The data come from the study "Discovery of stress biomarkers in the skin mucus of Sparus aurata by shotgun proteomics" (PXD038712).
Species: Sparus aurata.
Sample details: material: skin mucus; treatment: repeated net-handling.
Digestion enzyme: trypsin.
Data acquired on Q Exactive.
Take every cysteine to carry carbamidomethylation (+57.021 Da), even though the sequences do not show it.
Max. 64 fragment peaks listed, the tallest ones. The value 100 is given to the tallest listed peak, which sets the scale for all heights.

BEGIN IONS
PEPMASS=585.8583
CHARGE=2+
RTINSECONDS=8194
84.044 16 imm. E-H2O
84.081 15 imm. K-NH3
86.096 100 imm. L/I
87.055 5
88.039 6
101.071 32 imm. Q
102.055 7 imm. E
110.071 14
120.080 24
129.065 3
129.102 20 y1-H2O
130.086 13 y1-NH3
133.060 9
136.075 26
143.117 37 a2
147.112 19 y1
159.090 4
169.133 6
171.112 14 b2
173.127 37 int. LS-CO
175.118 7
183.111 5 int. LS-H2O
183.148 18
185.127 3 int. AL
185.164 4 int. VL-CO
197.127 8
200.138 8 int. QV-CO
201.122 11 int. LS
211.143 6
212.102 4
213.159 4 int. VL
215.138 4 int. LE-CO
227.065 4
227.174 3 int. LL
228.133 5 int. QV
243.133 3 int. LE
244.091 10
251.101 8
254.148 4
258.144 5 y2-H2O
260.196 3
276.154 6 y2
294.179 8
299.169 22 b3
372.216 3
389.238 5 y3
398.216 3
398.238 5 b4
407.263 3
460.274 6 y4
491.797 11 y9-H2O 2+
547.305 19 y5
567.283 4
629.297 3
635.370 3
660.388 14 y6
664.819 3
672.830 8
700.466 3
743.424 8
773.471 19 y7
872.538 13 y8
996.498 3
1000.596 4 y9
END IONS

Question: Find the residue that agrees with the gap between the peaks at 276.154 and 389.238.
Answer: The step is 113.084; leucine or isoleucine (L/I) has residue mass 113.084 and matches it.

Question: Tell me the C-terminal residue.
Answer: Lysine (K).

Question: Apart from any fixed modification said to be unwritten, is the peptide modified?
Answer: No, nothing to report.

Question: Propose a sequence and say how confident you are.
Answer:
#1 GIQVLLSALEK | 0.99

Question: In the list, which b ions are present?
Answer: b2, b3 and b4.